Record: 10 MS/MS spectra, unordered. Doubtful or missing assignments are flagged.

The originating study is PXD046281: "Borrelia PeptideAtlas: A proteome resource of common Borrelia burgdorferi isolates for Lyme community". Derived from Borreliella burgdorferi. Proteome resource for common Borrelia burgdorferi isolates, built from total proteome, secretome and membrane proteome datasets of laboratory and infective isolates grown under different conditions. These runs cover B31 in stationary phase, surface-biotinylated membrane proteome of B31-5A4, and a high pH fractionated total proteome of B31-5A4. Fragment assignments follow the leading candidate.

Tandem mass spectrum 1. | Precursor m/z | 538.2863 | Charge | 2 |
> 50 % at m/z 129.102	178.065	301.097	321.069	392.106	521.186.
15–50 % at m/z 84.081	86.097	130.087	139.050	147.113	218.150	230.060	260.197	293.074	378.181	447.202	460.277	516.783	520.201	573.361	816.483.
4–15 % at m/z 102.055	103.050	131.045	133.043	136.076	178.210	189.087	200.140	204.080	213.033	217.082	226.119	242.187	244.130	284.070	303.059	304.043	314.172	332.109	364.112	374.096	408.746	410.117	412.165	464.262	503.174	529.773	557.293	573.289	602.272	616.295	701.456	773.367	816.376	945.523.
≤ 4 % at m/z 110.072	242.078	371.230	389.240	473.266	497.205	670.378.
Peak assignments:
m/z 147.113: y1 +K
m/z 260.197: y2 +L
m/z 389.240: y3 +E
m/z 460.277: y4 +A
m/z 573.361: y5 +I
m/z 701.456: y6 +K
m/z 816.483: y7 +D
m/z 408.746: y7^2+
m/z 945.523: y8 +E
m/z 473.266: y8^2+
m/z 129.102: y1-18
m/z 130.087: y1-17
m/z 242.187: y2-18
m/z 371.230: y3-18
m/z 464.262: y8-18^2+
m/z 102.055: a1
m/z 314.172: internal IAE
m/z 84.081: K-17 immonium
m/z 86.097: L/I immonium
Matches:
1. [Acetyl]-SEDKIAELK at M+1 | 0.99
Chemical formula: C46H79N11O18
Theoretical neutral mass: 1073.5605 Da
Backbone bonds with an ion: 8 of 8
Residues the ladder does not order: none

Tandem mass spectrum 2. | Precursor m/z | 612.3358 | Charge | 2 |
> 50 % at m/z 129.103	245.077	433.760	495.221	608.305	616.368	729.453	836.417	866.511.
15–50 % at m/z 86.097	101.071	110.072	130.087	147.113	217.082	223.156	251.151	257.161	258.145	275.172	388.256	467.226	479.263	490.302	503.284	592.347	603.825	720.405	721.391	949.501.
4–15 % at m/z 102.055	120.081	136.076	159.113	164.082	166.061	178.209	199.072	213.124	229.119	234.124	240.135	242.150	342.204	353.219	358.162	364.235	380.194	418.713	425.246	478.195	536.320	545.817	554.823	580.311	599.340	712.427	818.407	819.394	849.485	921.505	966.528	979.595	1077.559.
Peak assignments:
m/z 147.113: y1 +K
m/z 275.172: y2 +Q
m/z 388.256: y3 +L
m/z 503.284: y4 +D
m/z 616.368: y5 +L
m/z 729.453: y6 +I
m/z 866.511: y7 +H
m/z 433.760: y7^2+
m/z 979.595: y8 +I
m/z 490.302: y8^2+
m/z 554.823: y9^2+ +E
m/z 245.077: b2 +N[Deamidated]E
m/z 358.162: b3 +I
m/z 495.221: b4 +H
m/z 608.305: b5 +I
m/z 721.391: b6 +L
m/z 836.417: b7 +D
m/z 418.713: b7^2+
m/z 949.501: b8 +L
m/z 1077.559: b9 +Q
m/z 129.103: y1-18
m/z 130.087: y1-17
m/z 257.161: y2-18
m/z 258.145: y2-17
m/z 599.340: y5-17
m/z 712.427: y6-17
m/z 849.485: y7-17
m/z 425.246: y7-17^2+
m/z 545.817: y9-18^2+
m/z 478.195: b4-17
m/z 818.407: b7-18
m/z 819.394: b7-17
m/z 217.082: a2
m/z 467.226: a4
m/z 580.311: a5
m/z 921.505: a8
m/z 603.825: parent-17^2+
m/z 223.156: internal IH-28
m/z 229.119: internal LD
m/z 242.150: internal LQ
m/z 251.151: internal IH
m/z 342.204: internal ILD
m/z 364.235: internal IHI
m/z 380.194: internal EIH
m/z 479.263: internal HILD
m/z 86.097: L/I immonium
m/z 101.071: Q immonium
m/z 102.055: E immonium
m/z 110.072: H immonium
Matches:
1. N[Deamidated]EIHILDLQK | 0.99
Chemical formula: C54H90N14O18
Theoretical neutral mass: 1222.6558 Da
Backbone bonds with an ion: 9 of 9
Residues the ladder does not order: none

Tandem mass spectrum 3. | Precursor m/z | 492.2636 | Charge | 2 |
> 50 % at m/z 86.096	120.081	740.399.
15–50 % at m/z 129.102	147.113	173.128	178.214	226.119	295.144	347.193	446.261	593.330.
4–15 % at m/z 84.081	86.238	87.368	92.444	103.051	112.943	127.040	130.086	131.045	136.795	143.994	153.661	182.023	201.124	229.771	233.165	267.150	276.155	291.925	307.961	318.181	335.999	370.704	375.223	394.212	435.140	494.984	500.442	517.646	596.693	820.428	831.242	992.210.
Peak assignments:
m/z 147.113: y1 +K
m/z 276.155: y2 +E
m/z 347.193: y3 +A
m/z 446.261: y4 +V
m/z 593.330: y5 +F
m/z 740.399: y6 +F
m/z 370.704: y6^2+
m/z 129.102: y1-18
m/z 130.086: y1-17
m/z 267.150: internal FF-28
m/z 295.144: internal FF
m/z 318.181: internal FVA
m/z 394.212: internal FFV
m/z 84.081: K-17 immonium
m/z 86.096: L/I immonium
m/z 120.081: F immonium
Matches:
1. [Acetyl]-SLFFVAEK at M+1 | 0.90
Chemical formula: C48H71N9O13
Theoretical neutral mass: 981.5171 Da
Backbone bonds with an ion: 6 of 7
Residues the ladder does not order: S1-L2

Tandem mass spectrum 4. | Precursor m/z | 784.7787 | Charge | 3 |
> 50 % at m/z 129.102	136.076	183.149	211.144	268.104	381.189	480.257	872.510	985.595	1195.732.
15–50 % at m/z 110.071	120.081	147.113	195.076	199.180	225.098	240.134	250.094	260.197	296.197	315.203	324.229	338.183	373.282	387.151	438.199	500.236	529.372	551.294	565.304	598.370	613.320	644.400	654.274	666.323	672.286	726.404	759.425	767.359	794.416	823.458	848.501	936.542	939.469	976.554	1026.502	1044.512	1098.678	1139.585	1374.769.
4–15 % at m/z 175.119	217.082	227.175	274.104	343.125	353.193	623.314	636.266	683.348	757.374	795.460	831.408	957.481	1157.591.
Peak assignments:
m/z 147.113: y1 +K
m/z 260.197: y2 +I
m/z 373.282: y3 +L
m/z 529.372: y5 +GV
m/z 644.400: y6 +D
m/z 759.425: y7 +D
m/z 872.510: y8 +I
m/z 985.595: y9 +I
m/z 1098.678: y10 +L
m/z 1195.732: y11 +P
m/z 598.370: y11^2+
m/z 225.098: b2 +SH
m/z 338.183: b3 +L
m/z 623.314: b6 +VAD
m/z 129.102: y1-18
m/z 1139.585: b10-17
m/z 324.229: internal IPL
m/z 387.151: internal DDGV
m/z 110.071: H immonium
m/z 136.076: Y immonium
Matches:
1. SHLVADK[Acetyl]YSIPLIIDDGVLIK at M+1 | 0.60
2. [Acetyl]-SHLVADKYSIPLIIDDGVLIK at M+1 | 0.40
The doubt is over which residue is modified.

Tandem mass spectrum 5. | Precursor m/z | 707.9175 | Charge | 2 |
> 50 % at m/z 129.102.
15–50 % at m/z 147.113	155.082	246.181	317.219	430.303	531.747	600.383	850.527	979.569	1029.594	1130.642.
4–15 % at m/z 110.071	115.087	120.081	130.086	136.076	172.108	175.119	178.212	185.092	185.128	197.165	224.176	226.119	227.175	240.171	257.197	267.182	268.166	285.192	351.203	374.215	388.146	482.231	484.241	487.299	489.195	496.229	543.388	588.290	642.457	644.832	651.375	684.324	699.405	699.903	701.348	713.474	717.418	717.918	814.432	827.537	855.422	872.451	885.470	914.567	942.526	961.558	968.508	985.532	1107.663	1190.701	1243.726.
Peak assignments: no ion series assigned
Matches: no peptide assigned

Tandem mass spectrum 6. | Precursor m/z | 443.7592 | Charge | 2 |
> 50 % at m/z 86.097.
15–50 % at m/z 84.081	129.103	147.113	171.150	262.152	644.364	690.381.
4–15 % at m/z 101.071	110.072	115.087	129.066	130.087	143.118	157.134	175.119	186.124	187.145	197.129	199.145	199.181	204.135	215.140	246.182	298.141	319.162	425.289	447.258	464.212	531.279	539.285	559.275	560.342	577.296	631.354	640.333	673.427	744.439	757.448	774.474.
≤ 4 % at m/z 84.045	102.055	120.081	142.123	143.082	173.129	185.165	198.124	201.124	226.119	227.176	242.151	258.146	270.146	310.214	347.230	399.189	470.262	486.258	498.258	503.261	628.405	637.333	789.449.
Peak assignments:
m/z 147.113: y1 +K
m/z 204.135: y2 +G
m/z 447.258: y4 +N[Deamidated]K
m/z 560.342: y5 +I
m/z 673.427: y6 +I
m/z 774.474: y7 +T
m/z 129.103: y1-18
m/z 130.087: y1-17
m/z 186.124: y2-18
m/z 757.448: y7-17
m/z 84.045: a1
m/z 84.081: K-17 immonium
m/z 86.097: L/I immonium
m/z 101.071: Q immonium
Matches:
1. [Gln->pyro-Glu]-QTIIN[Deamidated]KGK at M+1 | 0.99
Chemical formula: C39H68N10O13
Theoretical neutral mass: 884.4967 Da
Backbone bonds with an ion: 6 of 7
Residues the ladder does not order: N5-K6

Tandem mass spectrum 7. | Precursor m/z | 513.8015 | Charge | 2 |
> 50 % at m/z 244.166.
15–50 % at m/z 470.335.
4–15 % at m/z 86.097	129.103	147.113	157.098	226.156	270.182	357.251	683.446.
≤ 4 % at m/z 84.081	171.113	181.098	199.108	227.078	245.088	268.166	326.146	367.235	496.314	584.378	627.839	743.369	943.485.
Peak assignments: no ion series assigned
Matches: no reliable match

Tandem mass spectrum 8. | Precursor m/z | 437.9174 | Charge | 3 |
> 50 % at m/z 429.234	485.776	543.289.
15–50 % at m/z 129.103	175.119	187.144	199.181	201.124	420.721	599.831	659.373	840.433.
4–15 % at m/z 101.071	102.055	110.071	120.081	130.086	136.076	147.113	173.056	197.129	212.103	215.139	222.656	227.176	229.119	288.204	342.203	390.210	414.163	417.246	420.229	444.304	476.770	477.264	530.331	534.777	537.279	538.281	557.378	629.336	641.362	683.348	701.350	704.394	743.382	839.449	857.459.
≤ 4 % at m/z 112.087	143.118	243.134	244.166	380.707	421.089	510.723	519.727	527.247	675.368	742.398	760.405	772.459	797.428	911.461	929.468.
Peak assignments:
m/z 175.119: y1 +R
m/z 288.204: y2 +I
m/z 485.776: y7^2+
m/z 229.119: b2 +N[Deamidated]L
m/z 342.203: b3 +L
m/z 797.428: y6-17
m/z 476.770: y7-18^2+
m/z 477.264: y7-17^2+
m/z 201.124: a2
m/z 527.247: internal YVTY
m/z 112.087: R-17 immonium
m/z 136.076: Y immonium
Matches:
1. N[Deamidated]LLRYVTYIR | 0.98
Chemical formula: C61H98N16O16
Theoretical neutral mass: 1310.7347 Da
Backbone bonds with an ion: 4 of 9
Residues the ladder does not order: N1-L2, R4-Y8

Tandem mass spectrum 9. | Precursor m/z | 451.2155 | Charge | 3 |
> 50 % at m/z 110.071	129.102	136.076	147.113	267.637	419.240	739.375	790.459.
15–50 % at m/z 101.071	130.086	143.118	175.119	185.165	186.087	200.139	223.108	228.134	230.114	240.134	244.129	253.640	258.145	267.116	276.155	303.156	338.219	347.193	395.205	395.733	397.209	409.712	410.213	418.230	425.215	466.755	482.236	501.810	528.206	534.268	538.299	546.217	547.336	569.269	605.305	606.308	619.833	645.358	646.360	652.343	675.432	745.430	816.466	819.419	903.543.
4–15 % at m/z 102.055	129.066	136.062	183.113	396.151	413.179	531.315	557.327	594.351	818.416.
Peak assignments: no ion series assigned
Matches: not identified

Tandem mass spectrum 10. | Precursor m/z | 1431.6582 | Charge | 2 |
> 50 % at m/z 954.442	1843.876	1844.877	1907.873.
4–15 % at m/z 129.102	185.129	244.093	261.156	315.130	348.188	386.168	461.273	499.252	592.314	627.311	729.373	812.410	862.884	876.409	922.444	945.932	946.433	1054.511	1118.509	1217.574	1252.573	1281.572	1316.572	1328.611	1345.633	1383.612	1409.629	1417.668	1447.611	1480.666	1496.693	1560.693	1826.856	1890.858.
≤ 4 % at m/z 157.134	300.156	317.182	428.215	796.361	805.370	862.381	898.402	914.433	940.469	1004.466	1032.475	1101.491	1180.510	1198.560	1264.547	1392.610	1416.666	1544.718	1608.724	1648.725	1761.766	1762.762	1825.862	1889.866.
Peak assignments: no ion series assigned
Matches: no reliable match